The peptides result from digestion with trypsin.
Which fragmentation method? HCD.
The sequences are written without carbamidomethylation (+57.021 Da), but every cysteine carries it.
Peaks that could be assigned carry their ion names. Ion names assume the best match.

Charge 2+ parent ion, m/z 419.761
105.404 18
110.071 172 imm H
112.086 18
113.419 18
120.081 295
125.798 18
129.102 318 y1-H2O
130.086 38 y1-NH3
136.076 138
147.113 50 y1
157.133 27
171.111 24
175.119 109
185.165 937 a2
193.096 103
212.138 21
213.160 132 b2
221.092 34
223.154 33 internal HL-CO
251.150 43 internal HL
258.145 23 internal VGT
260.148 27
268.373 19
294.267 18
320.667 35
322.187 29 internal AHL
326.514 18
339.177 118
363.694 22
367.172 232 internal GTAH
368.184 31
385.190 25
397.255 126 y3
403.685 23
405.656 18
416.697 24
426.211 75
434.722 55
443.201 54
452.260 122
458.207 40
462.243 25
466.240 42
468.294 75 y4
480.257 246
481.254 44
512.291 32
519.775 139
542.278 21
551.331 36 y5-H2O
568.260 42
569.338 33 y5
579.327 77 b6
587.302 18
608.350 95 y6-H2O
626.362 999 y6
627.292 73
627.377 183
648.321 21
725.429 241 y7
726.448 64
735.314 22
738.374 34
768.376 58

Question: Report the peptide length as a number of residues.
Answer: It has 8 residues.

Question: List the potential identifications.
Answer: LVGTAHLK
Certainty: high, 99%
Next best: none

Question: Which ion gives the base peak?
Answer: The annotation at m/z 626.362 is y6, which stands for the last 6 residues (GTAHLK), charge 1+.

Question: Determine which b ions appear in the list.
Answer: b2 and b6.

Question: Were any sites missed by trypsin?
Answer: No, none.

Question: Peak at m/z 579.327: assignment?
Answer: m/z 579.327 corresponds to b6, i.e. the first 6 residues (LVGTAH), charge 1+.